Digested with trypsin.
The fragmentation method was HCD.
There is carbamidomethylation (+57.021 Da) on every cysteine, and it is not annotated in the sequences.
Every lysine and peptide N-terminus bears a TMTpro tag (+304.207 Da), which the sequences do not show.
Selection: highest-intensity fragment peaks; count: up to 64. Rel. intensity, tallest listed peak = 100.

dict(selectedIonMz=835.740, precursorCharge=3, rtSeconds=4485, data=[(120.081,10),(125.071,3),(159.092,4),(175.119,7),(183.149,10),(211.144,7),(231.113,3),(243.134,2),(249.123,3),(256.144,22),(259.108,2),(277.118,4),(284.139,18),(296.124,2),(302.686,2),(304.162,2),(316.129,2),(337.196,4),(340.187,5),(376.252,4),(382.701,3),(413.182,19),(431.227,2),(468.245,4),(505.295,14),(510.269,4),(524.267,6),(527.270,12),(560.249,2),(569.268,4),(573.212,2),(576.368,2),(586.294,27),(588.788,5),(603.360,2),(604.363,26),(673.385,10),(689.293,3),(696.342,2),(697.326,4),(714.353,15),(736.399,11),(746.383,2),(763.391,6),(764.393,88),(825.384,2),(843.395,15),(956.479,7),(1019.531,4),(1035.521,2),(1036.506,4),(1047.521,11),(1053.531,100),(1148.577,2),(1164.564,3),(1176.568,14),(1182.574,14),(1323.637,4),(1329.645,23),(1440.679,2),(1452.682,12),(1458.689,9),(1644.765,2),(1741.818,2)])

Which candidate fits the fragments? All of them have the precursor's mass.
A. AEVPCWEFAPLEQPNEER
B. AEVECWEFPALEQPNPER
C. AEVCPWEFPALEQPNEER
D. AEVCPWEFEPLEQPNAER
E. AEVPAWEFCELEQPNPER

D fits best. Totals of matched b and y ions: 12 for A, 8 for B, 14 for C, 21 for D and 5 for E.

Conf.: confident
Interpreted peaks:
175.119	y_1
304.162	y_2
586.294	y_5
714.353	y_6
843.395	y_7
956.479	y_8
1053.531	y_9
527.270	y_9^2
1182.574	y_10
1329.645	y_11
1458.689	y_12
1644.765	y_13
1741.818	y_14
376.252	b_1
505.295	b_2
604.363	b_3
764.393	b_4
1047.521	b_6
1176.568	b_7
1323.637	b_8
1452.682	b_9
569.268	y_5-NH3
696.342	y_6-H2O
697.326	y_6-NH3
825.384	y_7-H2O
1035.521	y_9-H2O
1036.506	y_9-NH3
1164.564	y_10-H2O
1440.679	y_12-H2O
746.383	b_4-H2O
576.368	a_3
736.399	a_4
1019.531	a_6
1148.577	a_7
183.149	internal PL-CO
211.144	internal PL
243.134	internal LE
249.123	internal EF-CO
256.144	internal PW-CO
259.108	internal EF-H2O
277.118	internal EF
284.139	internal PW
316.129	internal WE
340.187	internal EPL
413.182	internal PWE
468.245	internal PLEQ
560.249	internal PWEF
573.212	internal CPWE
689.293	internal PWEFE
120.081	imm F
159.092	imm W